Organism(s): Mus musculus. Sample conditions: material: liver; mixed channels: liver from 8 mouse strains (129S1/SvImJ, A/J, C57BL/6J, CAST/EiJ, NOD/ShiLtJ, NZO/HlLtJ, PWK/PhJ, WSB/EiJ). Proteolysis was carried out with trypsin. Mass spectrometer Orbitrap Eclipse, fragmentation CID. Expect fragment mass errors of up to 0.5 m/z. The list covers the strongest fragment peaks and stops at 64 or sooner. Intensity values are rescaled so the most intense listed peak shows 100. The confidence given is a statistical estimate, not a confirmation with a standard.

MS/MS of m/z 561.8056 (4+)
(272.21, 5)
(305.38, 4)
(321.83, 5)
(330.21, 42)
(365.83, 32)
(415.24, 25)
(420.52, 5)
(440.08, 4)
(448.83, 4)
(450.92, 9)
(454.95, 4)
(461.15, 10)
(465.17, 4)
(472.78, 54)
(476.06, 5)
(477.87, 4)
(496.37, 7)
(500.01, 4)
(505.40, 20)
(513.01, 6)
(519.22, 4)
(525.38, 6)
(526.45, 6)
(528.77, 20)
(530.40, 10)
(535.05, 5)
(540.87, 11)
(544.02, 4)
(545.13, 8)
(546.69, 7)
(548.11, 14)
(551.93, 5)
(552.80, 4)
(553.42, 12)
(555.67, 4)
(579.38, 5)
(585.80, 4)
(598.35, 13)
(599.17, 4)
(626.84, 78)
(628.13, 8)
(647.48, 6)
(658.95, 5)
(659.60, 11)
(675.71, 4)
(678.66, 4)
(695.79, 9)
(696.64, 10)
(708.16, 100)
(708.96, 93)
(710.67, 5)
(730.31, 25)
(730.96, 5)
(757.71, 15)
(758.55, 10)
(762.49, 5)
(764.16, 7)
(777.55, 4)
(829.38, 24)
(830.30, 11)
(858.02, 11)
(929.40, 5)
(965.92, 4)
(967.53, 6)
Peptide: [TMTpro]-PQEAVYGQNDIHHK[TMTpro]
Conf.: confident
Molecular formula: C87[13C]14H156N24[15N]4O29
Theoretical neutral mass: 2243.1944 Da
Precursor mass error: -0.5 ppm
Bond coverage: 6 of 13
From protein: Ras GTPase-activating protein-binding protein 2 (G3bp2, P97379)
Location: 51-64
Observed mass: 2243.193 Da
Fragment annotation: 330.21 -> b3^2+ | 365.83 -> b4^2+ | 415.24 -> b5^2+ | 472.78 -> y9^3+ | 530.40 -> b2 | 598.35 -> y7^2+ | 626.84 -> y8^2+ | 708.16 -> y9^2+ | 730.31 -> b4 | 757.71 -> y10^2+ | 829.38 -> b5 | 830.30 -> b5 isotope | 858.02 -> y12^2+